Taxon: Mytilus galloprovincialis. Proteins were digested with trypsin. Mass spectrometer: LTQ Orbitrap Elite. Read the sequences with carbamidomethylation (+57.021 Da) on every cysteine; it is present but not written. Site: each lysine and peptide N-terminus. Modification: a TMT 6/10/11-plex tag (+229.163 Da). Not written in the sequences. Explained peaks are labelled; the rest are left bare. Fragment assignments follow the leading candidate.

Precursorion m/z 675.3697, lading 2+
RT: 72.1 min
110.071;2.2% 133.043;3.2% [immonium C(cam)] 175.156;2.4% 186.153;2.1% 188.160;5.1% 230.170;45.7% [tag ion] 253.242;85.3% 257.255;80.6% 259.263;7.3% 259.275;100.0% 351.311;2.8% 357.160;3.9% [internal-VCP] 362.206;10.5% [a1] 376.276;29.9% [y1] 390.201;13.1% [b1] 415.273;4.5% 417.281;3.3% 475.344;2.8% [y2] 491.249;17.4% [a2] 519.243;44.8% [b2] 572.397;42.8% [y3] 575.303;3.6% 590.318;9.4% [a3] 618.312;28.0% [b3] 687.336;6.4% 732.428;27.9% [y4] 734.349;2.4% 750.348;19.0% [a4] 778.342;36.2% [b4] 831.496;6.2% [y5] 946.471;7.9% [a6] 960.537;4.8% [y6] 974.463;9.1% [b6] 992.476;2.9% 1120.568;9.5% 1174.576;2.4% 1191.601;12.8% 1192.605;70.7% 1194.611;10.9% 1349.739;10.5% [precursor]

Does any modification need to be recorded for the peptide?
No.

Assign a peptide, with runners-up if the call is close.
CEVCPVK [firm]

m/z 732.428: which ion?
The annotation at m/z 732.428 is y4, which stands for the last 4 residues (CPVK), charge 1+.

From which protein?
Uncharacterized protein (MGAL_10B076981, A0A8B6FX33), residues 2751 to 2757 (shared; other genes: 1).